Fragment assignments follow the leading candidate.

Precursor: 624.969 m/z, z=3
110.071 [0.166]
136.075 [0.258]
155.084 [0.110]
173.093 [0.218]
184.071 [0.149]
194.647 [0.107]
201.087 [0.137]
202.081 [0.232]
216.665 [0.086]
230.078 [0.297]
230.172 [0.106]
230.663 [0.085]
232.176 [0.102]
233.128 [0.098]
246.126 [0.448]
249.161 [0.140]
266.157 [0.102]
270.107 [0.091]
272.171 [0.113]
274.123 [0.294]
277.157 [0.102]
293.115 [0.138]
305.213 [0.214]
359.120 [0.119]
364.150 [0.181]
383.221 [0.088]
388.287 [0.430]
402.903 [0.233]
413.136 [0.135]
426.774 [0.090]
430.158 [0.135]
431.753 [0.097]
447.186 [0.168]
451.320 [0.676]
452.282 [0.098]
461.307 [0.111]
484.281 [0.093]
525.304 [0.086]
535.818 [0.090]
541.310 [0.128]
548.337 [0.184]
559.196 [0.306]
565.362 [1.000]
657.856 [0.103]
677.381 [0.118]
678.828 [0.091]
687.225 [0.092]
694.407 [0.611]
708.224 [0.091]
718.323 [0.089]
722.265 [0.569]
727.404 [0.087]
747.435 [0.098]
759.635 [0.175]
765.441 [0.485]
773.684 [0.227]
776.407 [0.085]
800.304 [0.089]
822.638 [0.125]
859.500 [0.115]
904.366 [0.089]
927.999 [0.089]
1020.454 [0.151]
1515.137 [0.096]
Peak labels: y(1) +K(tmtpro) (451.320), y(2) +N (565.362), y(3) +E (694.407), y(4) +A (765.441), y(4) 2+ (383.221), y(8) 2+ (657.856), b(2) +ND (230.078), b(3) +E (359.120), b(4) +A (430.158), b(5) +E (559.196), b(6) +Y (722.265), y(2)-NH3 (548.337), y(3)-NH3 (677.381), y(4)-H2O (747.435), b(4)-NH3 (413.136), a(2) (202.081), internal-EA-CO (173.093), internal-EA (201.087), internal-IC(cam)-CO (246.126), internal-YI-CO (249.161), internal-IC(cam) (274.123), internal-YI (277.157), internal-EY (293.115), internal-AEY (364.150), Y immonium (136.075), whole tag (305.213)
ID: NDEAEYIC(cam)IAENK(tmtpro) (0.99)
Mods: carbamidomethylation on C8 and a TMTpro tag on K13
Molecular formula: C73[13C]7H126N18[15N]2O29S
Calculated mass: 1871.8896 Da
Bond coverage: 9 of 12
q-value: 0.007
Protein: Neural cell adhesion molecule 1 (NCAM1, P13591)
Protein positions: 280-292
Precursor neutral mass: 1871.885 Da
Order taken from the database: N1-D2, I7-I9

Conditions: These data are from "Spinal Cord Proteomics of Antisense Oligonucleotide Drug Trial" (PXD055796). Biological source: Homo sapiens. Sample conditions: run type: fraction series; material: spinal cord tissue; extract: high-pH reversed-phase peptide fraction; fraction: 25. Enzyme used for proteolysis: trypsin. MS2 spectra: HCD, acquired on Orbitrap Astral.